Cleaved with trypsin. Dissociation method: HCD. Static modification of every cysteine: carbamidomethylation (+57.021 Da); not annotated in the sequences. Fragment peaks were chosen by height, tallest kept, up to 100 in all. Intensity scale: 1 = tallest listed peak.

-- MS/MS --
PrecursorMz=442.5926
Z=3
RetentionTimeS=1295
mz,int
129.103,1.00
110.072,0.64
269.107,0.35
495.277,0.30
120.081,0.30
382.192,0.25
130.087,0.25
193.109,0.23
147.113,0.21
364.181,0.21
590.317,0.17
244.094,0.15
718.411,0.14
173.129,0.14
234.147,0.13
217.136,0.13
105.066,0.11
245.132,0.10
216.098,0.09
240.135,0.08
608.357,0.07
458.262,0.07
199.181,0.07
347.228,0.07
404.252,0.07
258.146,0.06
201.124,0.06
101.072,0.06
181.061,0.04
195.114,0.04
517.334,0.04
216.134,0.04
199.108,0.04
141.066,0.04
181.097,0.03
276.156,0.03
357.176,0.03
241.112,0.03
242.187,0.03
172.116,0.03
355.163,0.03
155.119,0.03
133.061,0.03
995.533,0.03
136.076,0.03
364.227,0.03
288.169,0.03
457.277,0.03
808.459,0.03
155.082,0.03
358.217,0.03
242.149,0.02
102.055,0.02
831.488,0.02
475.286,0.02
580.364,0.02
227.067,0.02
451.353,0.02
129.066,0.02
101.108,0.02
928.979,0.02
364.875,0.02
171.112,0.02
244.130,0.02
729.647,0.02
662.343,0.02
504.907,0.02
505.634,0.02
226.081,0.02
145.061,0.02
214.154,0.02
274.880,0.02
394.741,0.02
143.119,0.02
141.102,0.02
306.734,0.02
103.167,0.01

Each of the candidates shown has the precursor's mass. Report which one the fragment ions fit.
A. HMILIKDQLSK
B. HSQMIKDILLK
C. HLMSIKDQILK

Best fit: A
The counts of b and y ions that match are 10 for A, 1 for B and 2 for C.

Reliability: 99%
Peak identities:
147.113	y1
234.147	y2
347.228	y3
475.286	y4
590.317	y5
718.411	y6
269.107	b2
382.192	b3
495.277	b4
608.357	b5
129.103	y1-H2O
130.087	y1-NH3
216.134	y2-H2O
457.277	y4-H2O
458.262	y4-NH3
364.181	b3-H2O
241.112	a2
580.364	a5
173.129	int LS-CO
201.124	int LS
214.154	int QL-CO
216.098	int DQ-CO
217.136	int MI-CO
242.149	int QL
242.187	int IK
244.094	int DQ
244.130	int KD
245.132	int MI
357.176	int DQL
358.217	int MIL
101.072	Q immonium
101.108	K immonium
110.072	H immonium